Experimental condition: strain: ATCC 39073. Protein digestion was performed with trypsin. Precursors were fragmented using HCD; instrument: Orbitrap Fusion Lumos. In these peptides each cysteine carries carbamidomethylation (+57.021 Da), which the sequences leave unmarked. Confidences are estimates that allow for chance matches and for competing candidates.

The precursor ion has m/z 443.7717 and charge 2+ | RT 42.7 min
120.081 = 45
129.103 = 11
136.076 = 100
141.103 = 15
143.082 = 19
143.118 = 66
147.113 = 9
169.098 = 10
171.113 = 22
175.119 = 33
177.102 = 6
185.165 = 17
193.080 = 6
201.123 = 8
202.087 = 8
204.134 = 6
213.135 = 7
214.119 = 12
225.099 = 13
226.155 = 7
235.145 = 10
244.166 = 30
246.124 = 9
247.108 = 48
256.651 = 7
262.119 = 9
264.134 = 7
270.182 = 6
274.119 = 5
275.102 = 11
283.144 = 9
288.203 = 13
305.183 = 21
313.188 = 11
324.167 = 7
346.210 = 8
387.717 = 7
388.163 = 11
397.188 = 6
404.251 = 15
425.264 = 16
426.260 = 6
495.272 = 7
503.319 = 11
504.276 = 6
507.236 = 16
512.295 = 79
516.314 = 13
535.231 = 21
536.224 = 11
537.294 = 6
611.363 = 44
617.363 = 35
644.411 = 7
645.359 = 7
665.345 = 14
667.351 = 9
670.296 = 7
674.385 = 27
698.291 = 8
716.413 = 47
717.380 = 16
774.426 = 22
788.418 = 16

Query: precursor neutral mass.
885.529 Da, i.e. (m/z − 1.00728) × 2.

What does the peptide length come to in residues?
Its length is 9 residues.

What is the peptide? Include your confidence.
GLVNVVTGK, probability 99%

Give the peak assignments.
y1-H2O = 129.103, a2 = 143.118, y1 = 147.113, b2 = 171.113, y2 = 204.134, b3 = 270.182, y3 = 305.183, y4 = 404.251, y5 = 503.319, y6 = 617.363
Looks chimeric with: QYGGFYVSHIR/3 at m/z 442.89, with y1 = 175.119, y2 = 288.203, y3 = 425.264, y4 = 512.295, y5 = 611.363, y6 = 774.426